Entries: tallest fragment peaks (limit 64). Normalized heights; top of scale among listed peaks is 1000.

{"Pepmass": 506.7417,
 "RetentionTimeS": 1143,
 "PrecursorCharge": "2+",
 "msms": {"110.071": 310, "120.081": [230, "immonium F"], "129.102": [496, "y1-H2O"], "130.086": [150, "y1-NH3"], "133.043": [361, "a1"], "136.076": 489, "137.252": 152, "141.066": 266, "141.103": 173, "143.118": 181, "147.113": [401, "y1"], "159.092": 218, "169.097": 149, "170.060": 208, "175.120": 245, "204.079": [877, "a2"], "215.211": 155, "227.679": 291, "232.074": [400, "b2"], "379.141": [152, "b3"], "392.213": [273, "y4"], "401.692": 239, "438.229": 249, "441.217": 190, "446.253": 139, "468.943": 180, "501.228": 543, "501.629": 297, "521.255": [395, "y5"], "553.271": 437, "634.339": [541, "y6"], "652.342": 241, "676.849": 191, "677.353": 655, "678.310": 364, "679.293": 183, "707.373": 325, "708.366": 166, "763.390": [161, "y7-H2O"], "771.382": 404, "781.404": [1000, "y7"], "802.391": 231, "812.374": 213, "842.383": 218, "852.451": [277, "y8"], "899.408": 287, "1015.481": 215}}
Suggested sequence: C[Carbamidomethyl]AFLESSAK
Probability correct: 0.99
Close rivals: nothing close
PTMs: carbamidomethylation on C1 | Formula: C43H69N11O15S | Bonds covered: 6 of 8 | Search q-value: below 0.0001 | Order not fixed by the main ion series: S6-A8

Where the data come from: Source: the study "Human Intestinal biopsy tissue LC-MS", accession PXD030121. This sample is of Homo sapiens origin. Sample conditions: material: colon biopsy tissue; clinical group: severe ulcerative colitis; treatment: none (no infliximab history). The digesting enzyme was trypsin. The measurements used Orbitrap Exploris 480 as the mass spectrometer and HCD for fragmentation.